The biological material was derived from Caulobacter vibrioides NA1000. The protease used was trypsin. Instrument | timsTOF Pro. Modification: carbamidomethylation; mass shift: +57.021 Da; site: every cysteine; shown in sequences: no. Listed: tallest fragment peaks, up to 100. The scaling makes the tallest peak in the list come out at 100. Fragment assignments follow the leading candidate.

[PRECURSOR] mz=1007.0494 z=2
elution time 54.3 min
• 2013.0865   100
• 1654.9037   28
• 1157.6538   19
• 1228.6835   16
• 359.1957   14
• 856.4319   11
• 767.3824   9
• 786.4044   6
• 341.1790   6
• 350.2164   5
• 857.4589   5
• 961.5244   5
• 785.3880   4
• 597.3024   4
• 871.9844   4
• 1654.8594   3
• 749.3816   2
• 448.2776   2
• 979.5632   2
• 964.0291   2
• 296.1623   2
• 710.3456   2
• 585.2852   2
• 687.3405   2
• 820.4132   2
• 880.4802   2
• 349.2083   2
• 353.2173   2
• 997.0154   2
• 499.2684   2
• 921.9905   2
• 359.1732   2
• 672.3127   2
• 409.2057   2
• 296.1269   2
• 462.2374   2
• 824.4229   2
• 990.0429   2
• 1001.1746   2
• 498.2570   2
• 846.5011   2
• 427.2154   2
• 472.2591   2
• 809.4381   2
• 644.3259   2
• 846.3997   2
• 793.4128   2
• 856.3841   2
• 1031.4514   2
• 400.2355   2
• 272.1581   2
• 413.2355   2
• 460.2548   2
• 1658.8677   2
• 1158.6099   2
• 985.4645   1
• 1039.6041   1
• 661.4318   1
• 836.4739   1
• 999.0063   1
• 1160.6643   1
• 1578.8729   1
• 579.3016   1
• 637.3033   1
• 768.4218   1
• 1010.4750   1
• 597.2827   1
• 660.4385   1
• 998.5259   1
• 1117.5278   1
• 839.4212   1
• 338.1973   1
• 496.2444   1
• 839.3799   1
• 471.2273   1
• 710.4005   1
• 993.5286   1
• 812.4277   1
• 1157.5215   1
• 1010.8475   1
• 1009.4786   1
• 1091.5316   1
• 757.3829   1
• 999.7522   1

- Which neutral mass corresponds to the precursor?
  2012.084 Da, from (m/z − 1.00728) × 2.

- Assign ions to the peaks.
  [(349.21, "y3"), (448.28, "y4"), (660.44, "y6"), (846.50, "y7"), (961.52, "y8"), (1157.65, "y10"), (1228.68, "y11"), (1654.90, "y15"), (921.99, "y17++"), (272.16, "b3"), (359.20, "b4"), (585.29, "b6"), (672.31, "b7"), (785.39, "b8"), (856.43, "b9"), (341.18, "b4-H2O"), (767.38, "b8-H2O"), (644.33, "a7"), (998.53, "p-NH3++"), (2013.09, "p"), (427.22, "PESL internal"), (498.26, "PESLA internal"), (597.30, "PVDWV internal")]

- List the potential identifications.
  {"VATSPESLAPVDWVLVTTK": "99%"}

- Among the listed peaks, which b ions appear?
  b3, b4, b6, b7, b8 and b9.